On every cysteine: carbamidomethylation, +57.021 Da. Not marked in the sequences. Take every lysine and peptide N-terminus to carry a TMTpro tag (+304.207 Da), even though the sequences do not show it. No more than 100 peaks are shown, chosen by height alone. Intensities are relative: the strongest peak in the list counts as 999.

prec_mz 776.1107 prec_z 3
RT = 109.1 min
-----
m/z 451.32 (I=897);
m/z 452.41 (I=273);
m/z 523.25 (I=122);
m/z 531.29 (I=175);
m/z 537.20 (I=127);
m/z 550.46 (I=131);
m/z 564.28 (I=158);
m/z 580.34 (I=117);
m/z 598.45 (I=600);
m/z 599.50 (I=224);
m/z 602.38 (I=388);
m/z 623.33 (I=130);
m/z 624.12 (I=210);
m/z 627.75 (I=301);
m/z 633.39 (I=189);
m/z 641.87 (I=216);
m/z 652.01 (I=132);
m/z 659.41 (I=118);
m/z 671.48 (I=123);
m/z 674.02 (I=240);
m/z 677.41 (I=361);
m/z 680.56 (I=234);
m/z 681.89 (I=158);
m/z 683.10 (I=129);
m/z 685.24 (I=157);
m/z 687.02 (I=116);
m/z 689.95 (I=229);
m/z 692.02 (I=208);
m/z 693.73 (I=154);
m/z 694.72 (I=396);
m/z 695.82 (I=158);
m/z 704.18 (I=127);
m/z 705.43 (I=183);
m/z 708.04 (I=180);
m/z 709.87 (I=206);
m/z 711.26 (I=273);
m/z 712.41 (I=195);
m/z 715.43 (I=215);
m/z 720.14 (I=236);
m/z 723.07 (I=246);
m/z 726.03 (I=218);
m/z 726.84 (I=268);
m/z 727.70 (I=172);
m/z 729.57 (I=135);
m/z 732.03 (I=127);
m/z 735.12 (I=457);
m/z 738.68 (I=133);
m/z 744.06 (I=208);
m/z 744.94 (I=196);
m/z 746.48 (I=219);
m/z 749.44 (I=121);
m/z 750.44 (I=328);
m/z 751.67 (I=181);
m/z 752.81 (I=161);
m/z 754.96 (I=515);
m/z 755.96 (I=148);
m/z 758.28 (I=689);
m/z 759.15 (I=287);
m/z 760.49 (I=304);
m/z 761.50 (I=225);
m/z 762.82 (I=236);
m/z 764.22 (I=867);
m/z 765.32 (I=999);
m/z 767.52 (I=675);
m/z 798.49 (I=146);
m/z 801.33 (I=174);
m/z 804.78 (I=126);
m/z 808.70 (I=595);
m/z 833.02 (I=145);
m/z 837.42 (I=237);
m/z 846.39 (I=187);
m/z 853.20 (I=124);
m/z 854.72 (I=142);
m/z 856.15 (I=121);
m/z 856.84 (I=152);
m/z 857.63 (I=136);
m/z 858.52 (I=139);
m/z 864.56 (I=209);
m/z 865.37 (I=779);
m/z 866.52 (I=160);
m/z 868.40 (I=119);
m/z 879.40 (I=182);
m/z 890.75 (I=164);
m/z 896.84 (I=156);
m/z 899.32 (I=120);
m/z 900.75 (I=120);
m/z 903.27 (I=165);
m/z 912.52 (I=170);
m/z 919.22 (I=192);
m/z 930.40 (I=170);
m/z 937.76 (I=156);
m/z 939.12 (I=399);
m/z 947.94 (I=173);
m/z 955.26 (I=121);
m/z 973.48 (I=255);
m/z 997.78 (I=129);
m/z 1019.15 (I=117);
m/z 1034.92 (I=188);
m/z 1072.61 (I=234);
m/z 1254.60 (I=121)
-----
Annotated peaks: 451.32 y1, 452.41 y1 M+1, 531.29 b2, 580.34 y2-H2O, 598.45 y2, 599.50 y2 M+1, 602.38 b3, 627.75 y8++, 641.87 b9++, 677.41 b10++, 708.04 y9++, 735.12 b11++, 765.32 y10++, 798.49 b5, 808.70 b12++, 858.52 y4, 865.37 b13++, 912.52 b6, 955.26 y14++, 973.48 y5, 1072.61 b7, 1254.60 y8
Assignment: LLAPVNCPIADFLM(+15.99)K
Confidence: high, 99%
Modifications: oxidation on M14 | Chemical formula: C94[13C]14H178N20[15N]4O27S2 | Precursor error: +0.7 ppm | Explained intensity: 32% | Cleavages seen: 12 of 14 | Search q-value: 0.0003 | Protein's organism: Homo sapiens | Residues whose order the peaks leave open: P4-V5, P8-I9

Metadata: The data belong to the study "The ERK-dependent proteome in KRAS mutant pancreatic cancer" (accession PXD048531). The sample comes from Homo sapiens. The study maps ERK-dependent protein and phosphosite changes in KRAS mutant pancreatic cancer cell lines treated with the selective ERK1/2 inhibitor SCH772984 or DMSO for 1 and 24 h. Each cell line forms one TMTpro 16-plex set (quadruplicates per condition and time), fractionated by high-pH reversed phase and analysed for global proteome and Fe-NTA/TiO2-enriched phosphoproteome. The sample: material: cultured cells; health: pancreatic ductal adenocarcinoma (KRAS mutant); extract: total peptides (global proteome); multiplexed conditions: SCH772984 1 uM vs vehicle (DMSO), 1 h and 24 h; fraction: 8. Protein cleavage by trypsin. Instrument: Orbitrap Fusion Lumos, CID. Fragments were measured at unit resolution, so match them within 0.5 m/z.